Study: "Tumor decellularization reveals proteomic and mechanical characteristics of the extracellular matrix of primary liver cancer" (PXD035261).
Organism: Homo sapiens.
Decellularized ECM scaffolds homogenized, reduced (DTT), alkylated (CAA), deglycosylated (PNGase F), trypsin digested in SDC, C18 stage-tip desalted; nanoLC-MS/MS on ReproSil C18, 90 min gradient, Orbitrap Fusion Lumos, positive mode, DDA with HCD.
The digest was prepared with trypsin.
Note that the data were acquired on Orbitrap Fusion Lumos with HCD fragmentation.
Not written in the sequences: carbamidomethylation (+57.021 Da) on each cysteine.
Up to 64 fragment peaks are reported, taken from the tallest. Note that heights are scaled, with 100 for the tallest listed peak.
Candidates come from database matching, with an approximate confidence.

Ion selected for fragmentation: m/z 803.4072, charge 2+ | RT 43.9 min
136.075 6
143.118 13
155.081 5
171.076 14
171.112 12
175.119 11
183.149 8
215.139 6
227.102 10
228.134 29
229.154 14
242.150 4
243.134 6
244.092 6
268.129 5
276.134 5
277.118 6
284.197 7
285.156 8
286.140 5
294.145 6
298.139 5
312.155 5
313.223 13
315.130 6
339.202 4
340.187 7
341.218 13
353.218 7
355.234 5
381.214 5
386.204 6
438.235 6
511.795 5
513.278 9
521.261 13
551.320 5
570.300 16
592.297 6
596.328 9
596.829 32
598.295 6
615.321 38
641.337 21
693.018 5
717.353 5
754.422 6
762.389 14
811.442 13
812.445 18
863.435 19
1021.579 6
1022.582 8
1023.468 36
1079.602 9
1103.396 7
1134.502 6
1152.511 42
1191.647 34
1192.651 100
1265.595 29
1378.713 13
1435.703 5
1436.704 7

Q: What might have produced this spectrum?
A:
- AVGLLECTFPNTGAR	very strong, 99%

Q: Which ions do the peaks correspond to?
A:
| m/z | ion |
|---|---|
| 143.118 | a2 |
| 171.112 | b2 |
| 175.119 | y1 |
| 228.134 | b3 |
| 284.197 | int GLL |
| 313.223 | a4 |
| 341.218 | b4 |
| 598.295 | y6-NH3 |
| 615.321 | y6 |
| 762.389 | y7 |
| 863.435 | y8 |
| 1023.468 | y9 |
| 1134.502 | y10-H2O |
| 1152.511 | y10 |
| 1265.595 | y11 |
| 1435.703 | y13 |
| 1436.704 | y13 iso1 |

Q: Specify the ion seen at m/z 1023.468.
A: At m/z 1023.468: y9, corresponding to the last 9 residues (CTFPNTGAR), charge 1+.

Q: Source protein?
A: Protein transport protein Sec23A (SEC23A, Q15436), residues 271 to 285.

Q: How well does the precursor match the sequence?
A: The deviation from the calculated m/z of 803.4063 is +1.1 ppm.